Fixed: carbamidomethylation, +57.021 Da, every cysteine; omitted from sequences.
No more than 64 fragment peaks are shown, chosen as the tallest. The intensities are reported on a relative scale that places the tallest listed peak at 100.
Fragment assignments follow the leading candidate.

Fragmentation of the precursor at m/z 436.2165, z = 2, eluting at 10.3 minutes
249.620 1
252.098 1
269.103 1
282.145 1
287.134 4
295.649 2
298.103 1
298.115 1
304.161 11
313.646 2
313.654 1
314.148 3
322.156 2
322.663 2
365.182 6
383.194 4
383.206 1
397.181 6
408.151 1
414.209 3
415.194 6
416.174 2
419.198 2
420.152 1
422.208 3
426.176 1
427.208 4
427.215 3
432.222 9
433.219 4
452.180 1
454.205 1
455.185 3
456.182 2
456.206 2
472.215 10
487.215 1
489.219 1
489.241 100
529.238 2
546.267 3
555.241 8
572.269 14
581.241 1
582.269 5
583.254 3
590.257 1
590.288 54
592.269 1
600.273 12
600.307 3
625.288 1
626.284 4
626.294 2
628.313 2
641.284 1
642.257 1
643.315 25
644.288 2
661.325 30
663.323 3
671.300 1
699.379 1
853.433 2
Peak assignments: y2+ = 304.161 | y3+ = 432.222 | y4+ = 489.241 | y5+ = 590.288 | y5++ = 295.649 | y6+ = 661.325 | b3+ = 282.145 | b4+ = 383.194 | y2-NH3+ = 287.134 | y3-H2O+ = 414.209 | y3-NH3+ = 415.194 | y4-NH3+ = 472.215 | y6-H2O+ = 643.315 | y6-H2O++ = 322.156 | b4-H2O+ = 365.182 | b5-H2O+ = 422.208 | p-H2O++ = 427.215 | TGQE internal = 416.174
Matches: {"[-18.0106]-EVATGQER": "moderate"}
Measured neutral mass: 870.418 Da

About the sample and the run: The specimen is from Caulobacter vibrioides NA1000. Recorded for this sample: strain: NA1000; material: whole cells. The proteins were cleaved with trypsin. MS instrument: timsTOF Pro.